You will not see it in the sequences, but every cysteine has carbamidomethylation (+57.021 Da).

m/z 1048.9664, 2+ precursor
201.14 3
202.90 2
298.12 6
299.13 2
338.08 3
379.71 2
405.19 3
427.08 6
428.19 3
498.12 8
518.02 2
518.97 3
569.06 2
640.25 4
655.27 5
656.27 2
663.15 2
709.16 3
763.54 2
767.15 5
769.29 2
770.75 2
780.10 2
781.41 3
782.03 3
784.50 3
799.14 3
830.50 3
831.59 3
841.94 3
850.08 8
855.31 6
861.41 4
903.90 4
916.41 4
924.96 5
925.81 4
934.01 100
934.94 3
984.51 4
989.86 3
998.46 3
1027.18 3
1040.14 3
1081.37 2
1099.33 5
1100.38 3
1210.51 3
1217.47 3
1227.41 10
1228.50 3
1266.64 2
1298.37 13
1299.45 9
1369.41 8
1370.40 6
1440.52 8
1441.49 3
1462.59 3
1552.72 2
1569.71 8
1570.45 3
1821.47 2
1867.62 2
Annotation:
934.01 → y17^2
1298.37 → y11
1227.41 → y10
1299.45 → y11+i
850.08 → y15^2
1440.52 → y13
1569.71 → y14
1369.41 → y12
855.31 → y7
1370.40 → y12+i
767.15 → y6-NH3
1099.33 → y9
655.27 → y5
984.51 → y8
1210.51 → y10-NH3
405.19 → y3
1441.49 → y13+i
1100.38 → y9+i
1228.50 → y10+i
799.14 → b8
518.02 → y4
1821.47 → b17
1081.37 → y9-H2O
202.90 → a2
656.27 → y5+i
Proposed sequence: TEPAEEAAAQDEAEHIEEK, almost certain
Modifications: none; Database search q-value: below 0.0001

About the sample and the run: The sample material stems from Filifactor alocis. Protein cleavage by trypsin. How were the spectra acquired? On Orbitrap Fusion, using HCD. The fragment scans are low resolution (about ±0.5 m/z).